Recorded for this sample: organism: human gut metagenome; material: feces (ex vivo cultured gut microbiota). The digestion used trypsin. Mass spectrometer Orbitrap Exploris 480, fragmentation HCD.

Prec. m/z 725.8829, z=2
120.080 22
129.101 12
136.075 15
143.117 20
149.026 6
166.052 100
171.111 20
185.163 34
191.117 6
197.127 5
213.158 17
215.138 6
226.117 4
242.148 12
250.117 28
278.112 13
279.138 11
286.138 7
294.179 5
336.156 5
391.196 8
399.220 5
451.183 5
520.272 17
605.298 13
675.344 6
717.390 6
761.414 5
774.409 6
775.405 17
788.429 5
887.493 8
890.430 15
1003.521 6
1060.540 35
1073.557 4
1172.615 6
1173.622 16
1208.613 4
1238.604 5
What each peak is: Imm-F (120.080), int GI-CO (143.117), y(1) (166.052), int GI (171.111), a(2) (185.163), b(2) (213.158), y(2)-CH4SO (215.138), y(2) (279.138), int LDG (286.138), y(3) (336.156), int DKF (391.196), int GILD (399.220), y(4) (451.183), b(6) (717.390), b(7) (774.409), b(8) (887.493), b(11) (1172.615), y(11) (1238.604)
Best candidate: VLNDKFGILDGLM(+15.99)
Confidence: very high
Molecular formula: C65H107N15O20S; Intensity explained: 54%; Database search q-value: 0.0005; Neutral mass: 1449.751 Da; Peptide ends: one end was not made by the enzyme; Order taken from the database: V1-L2, N3-F6